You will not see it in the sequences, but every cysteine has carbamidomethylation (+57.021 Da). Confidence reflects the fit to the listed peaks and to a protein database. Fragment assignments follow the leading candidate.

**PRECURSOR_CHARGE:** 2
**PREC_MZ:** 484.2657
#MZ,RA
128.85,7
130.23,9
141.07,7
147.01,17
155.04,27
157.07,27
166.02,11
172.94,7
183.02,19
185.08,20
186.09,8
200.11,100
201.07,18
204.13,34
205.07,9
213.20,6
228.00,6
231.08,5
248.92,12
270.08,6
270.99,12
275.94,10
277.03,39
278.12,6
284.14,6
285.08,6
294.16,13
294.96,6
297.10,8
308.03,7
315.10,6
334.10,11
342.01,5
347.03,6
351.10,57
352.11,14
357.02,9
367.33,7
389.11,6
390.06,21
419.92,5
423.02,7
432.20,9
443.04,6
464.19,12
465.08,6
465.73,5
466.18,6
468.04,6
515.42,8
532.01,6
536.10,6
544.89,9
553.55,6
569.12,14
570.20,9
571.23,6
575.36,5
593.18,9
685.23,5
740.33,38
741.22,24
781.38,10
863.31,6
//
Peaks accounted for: 200.11 [a2], 351.10 [y3], 740.33 [y6], 204.13 [y2], 741.22 [y6 iso1], 147.01 [y1], 352.11 [y3 iso1], 464.19 [y4], 334.10 [y3-NH3], 357.02 [b3-H2O], 593.18 [y5], 297.10 [y5 2+], 347.03 [a3], 228.00 [b2]
Peptide matches:
#1 NIFEIFGK (confident)
Modified residues: none; Molecular formula: C47H70N10O12; Share of listed intensity explained: 41%; Cleavages seen: 6 of 7; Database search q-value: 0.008; Source protein: Cobalt transport protein (Tery_4901, Q10V99)

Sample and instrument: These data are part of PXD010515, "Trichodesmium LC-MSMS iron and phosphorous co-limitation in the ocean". Source organism: Trichodesmium erythraeum IMS101. The sample: strain: IMS101. The peptides come from proteins digested with trypsin. Acquisition was done on Orbitrap Fusion. The fragment scans are low resolution (about ±0.5 m/z).